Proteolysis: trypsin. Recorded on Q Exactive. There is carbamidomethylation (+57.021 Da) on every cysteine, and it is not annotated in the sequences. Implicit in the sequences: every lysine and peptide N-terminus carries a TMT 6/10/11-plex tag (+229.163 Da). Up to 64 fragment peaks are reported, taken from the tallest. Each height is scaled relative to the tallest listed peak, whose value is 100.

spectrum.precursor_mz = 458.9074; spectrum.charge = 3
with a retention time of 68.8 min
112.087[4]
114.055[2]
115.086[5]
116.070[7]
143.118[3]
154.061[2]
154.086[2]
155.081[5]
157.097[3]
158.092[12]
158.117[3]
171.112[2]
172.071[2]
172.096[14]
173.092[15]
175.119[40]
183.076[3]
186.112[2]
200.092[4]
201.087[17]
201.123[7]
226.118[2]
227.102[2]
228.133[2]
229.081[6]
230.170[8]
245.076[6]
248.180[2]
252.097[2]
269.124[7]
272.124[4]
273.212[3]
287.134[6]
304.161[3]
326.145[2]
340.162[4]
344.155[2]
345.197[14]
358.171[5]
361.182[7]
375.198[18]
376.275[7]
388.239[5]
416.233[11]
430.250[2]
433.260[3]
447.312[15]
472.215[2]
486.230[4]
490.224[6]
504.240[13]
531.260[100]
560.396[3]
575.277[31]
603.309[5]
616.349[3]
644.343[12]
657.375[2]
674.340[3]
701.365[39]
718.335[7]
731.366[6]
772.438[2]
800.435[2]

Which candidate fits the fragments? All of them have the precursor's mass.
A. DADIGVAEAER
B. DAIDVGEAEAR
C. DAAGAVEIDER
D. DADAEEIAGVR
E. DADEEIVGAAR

A = DADIGVAEAER.

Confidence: 0.99
Identified fragments: 531.260 [b3], 175.119 [y1], 701.365 [b5], 575.277 [y5], 375.198 [y3], 201.087 [internal AE], 173.092 [internal AE-CO], 345.197 [b1], 504.240 [y4], 644.343 [b4], 158.092 [y1-NH3], 416.233 [b2], 230.170 [cleaved tag], 731.366 [y7], 287.134 [y2-NH3], 388.239 [a2], 358.171 [y3-NH3], 486.230 [y4-H2O], 272.124 [internal AEA], 112.087 [immonium R-NH3], 616.349 [a4], 304.161 [y2], 143.118 [internal IG-CO], 157.097 [internal GV], 183.076 [internal AE-H2O], 674.340 [y6], 171.112 [internal IG], 228.133 [internal GVA], 772.438 [a6], 800.435 [b6]